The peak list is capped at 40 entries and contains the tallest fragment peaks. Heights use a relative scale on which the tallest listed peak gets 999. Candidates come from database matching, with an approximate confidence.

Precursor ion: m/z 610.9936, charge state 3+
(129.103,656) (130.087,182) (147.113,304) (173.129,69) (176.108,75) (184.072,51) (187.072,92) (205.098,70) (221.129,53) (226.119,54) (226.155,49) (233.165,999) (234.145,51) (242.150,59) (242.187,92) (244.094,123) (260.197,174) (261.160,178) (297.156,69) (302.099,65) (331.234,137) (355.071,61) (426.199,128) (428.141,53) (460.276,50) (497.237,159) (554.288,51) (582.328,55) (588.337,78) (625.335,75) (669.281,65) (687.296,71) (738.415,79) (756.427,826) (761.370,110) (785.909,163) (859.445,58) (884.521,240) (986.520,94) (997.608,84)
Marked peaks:
y1 +K: 147.11
y2 +L: 260.20
y3 +A: 331.23
y4 +E: 460.28
y6 +GA: 588.34
y8 +PA: 756.43
y9 +K: 884.52
y10 +L: 997.61
y16++: 785.91
y17++ +F: 859.45
b2 +LF: 261.16
y1-H2O: 129.10
y1-NH3: 130.09
y2-H2O: 242.19
y8-H2O: 738.42
a2: 233.17
int GE: 187.07
int FG: 205.10
int PAG: 226.12
int KP: 226.16
int QL: 242.15
int DQ: 244.09
int PAGA: 297.16
int GED: 302.10
int PAGAE: 426.20
int PAGAEA: 497.24
Call: LFGSGEDQLKPAGAEALK 0.99
Modifications: none
Monoisotopic mass: 1829.9523 Da
Explained intensity: 85%
Bonds covered: 10 of 17
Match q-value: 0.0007
From protein: Putative Outer membrane protein, OmpA/MotB family (NITMOv2_0198, A0A0K2G6R5)
Species: Nitrospira moscoviensis
Measured neutral mass: 1829.959 Da
Specificity: one end was not made by the enzyme

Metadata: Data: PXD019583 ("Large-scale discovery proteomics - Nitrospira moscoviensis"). Species: Nitrospira moscoviensis. Sample conditions: strain: M-1; genome: NZ_CP011801.1; material: cells; medium: NOB mineral salts medium with nitrite; setting: membrane bioreactor, steady state; extract: membrane protein fraction (DDM solubilised). Proteins were subjected to digestion with trypsin. Data were collected on Q Exactive.